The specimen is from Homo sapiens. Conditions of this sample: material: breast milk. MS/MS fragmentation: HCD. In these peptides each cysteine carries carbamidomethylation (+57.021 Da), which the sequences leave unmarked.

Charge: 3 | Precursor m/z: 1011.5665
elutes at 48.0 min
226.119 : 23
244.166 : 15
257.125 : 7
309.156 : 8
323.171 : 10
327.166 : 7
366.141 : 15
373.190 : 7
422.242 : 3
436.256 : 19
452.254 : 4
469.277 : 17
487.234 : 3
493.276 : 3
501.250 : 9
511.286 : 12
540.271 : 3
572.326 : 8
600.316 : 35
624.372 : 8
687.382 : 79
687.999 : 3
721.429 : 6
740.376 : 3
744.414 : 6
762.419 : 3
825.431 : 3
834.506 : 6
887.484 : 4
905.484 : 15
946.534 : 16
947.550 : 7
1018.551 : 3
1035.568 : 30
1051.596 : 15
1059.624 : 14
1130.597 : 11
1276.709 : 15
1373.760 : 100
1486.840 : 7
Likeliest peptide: LMQQVPQPIPQTLALPPQPLWSVPQPK picked at isotope +1
Probability correct: 90%
Could also be: none close
Modified residues: none
Theoretical neutral mass: 3030.6729 Da
Matched intensity: 79%
From protein: Beta-casein (CSN2, P05814)
Residues the ladder does not order: L1-Q3, P6-Q7, P8-I9, P10-A14, P17-Q18, P19-V23, P24-Q25, P26-K27
Ion assignments: {"226.119": "int. PQ", "244.166": "y2", "257.125": "int. QQ", "309.156": "int. PQT-H2O", "323.171": "int. PQP", "327.166": "int. PQT", "373.190": "b3", "422.242": "int. VPQP", "436.256": "int. PQPI", "452.254": "y4-NH3", "469.277": "y4", "487.234": "int. MQQV", "501.250": "b4", "511.286": "int. PQTLA", "572.326": "a5", "600.316": "b5", "624.372": "int. PQTLAL", "687.382": "y12^2", "825.431": "b7", "1035.568": "b9", "1051.596": "y9", "1276.709": "y11", "1373.760": "y12", "1486.840": "y13"}